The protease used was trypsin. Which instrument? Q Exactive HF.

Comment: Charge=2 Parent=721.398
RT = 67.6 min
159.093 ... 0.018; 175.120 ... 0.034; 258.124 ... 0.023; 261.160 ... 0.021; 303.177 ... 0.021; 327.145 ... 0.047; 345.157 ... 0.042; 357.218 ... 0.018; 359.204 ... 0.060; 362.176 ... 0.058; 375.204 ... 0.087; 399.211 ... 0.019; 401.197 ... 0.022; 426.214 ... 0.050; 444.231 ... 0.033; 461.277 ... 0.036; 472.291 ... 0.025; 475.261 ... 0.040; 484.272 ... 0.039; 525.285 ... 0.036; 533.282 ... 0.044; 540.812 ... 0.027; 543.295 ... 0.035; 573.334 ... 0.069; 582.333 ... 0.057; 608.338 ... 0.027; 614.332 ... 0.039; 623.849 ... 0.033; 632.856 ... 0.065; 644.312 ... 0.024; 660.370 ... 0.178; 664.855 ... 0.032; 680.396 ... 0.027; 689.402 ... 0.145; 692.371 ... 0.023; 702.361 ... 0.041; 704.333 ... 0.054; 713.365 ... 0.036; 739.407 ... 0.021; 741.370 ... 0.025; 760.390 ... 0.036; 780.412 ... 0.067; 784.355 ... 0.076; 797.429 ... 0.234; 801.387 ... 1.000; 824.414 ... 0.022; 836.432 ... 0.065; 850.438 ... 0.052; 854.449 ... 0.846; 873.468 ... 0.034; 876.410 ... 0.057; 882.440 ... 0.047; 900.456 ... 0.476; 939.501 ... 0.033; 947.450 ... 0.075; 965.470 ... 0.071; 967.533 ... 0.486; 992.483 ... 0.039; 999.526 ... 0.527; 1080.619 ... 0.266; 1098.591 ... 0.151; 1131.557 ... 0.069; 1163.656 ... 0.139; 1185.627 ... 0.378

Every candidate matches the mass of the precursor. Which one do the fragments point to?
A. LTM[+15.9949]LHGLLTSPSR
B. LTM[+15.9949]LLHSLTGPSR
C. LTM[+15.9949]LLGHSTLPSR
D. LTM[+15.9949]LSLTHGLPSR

C

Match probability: 99%
Matched peaks: y1 (175.120), y3 (359.204), b3 (362.176), y4 (472.291), b4 (475.261), y9++ (484.272), y10++ (540.812), y5 (573.334), y11-CH4SO++ (582.333), y11++ (614.332), y12-CH4SO++ (632.856), y6 (660.370), y12++ (664.855), prec-CH4SO++ (689.402), y7 (797.429), y8-H2O (836.432), y8 (854.449), y9 (967.533), y10 (1080.619), y11-CH4SO (1163.656)